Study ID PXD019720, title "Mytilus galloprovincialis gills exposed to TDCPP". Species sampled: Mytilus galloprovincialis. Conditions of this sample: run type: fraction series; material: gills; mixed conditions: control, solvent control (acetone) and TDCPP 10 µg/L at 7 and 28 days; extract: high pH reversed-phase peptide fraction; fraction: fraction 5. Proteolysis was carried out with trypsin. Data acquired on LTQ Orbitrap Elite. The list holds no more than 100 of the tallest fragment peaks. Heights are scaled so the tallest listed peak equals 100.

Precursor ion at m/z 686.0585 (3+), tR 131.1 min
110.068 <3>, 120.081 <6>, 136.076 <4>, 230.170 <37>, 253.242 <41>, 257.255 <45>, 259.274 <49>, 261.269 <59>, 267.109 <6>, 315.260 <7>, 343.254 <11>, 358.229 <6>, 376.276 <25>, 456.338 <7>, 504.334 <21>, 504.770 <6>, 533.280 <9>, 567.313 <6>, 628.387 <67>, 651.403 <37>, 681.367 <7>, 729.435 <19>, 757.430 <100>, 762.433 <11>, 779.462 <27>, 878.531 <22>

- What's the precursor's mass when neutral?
  A neutral mass of 2055.154 Da follows from (m/z − 1.00728) × 3.

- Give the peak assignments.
  376.276 y1
504.334 y2
651.403 y3
779.462 y4
878.531 y5
343.254 b1
456.338 b2
628.387 b4
757.430 b5
504.770 b7++
533.280 b8++
762.433 y4-NH3
315.260 a1
729.435 a5
267.109 internal EH
120.081 F immonium
230.170 whole tag

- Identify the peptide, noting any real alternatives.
  [TMT6plex]-ILGDEHNGLVQFQK[TMT6plex]
Conf.: 99%

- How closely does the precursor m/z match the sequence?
  Calculation gives m/z 686.0579, hence an error of +0.9 ppm.

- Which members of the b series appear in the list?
  b1, b2, b4, b5, b7 and b8.

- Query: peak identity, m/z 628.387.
  You are looking at b4 at m/z 628.387, which corresponds to the first 4 residues (ILGD), charge 1+.